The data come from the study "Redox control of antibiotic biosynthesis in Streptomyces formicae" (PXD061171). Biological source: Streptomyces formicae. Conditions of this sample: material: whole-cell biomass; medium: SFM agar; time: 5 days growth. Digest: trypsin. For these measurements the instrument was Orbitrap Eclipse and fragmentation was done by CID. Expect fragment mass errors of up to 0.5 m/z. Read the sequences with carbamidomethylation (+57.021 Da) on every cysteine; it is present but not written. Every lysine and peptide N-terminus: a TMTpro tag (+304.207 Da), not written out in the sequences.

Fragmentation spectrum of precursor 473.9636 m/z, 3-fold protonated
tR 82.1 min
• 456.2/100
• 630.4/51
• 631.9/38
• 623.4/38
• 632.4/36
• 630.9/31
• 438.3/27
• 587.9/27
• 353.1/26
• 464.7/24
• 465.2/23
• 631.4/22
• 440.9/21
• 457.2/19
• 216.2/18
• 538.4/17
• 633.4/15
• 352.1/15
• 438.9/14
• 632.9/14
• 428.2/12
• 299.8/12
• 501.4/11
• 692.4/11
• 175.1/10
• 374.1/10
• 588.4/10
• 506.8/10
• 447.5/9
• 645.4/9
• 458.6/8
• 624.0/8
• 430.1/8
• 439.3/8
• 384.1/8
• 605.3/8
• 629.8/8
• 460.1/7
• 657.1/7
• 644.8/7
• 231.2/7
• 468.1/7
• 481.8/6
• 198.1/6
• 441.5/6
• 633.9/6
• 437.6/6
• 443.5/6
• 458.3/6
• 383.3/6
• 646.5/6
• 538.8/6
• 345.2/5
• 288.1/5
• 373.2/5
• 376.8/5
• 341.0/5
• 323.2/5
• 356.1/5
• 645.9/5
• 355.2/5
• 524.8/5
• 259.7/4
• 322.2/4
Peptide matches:
#1 RGPLSFLVAR (confidence 99%)
Molecular formula: C59[13C]7H111N17[15N]2O15
Calculated mass: 1418.8683 Da
Matched intensity: 15%
Bond coverage: 6 of 9
Protein match: Ferric hydroxamate ABC transporter, permease component FhuB (KY5_3427c, A0A291QAE7)
Protein positions: 415-424
Organism: Streptomyces formicae
Neutral mass: 1418.869 Da
Explained peaks: 175.1: y1, 345.2: y3, 481.8: b6++, 501.4: b2-NH3, 538.4: b7++, 587.9: b8++, 605.3: y5, 623.4: b9++, 692.4: y6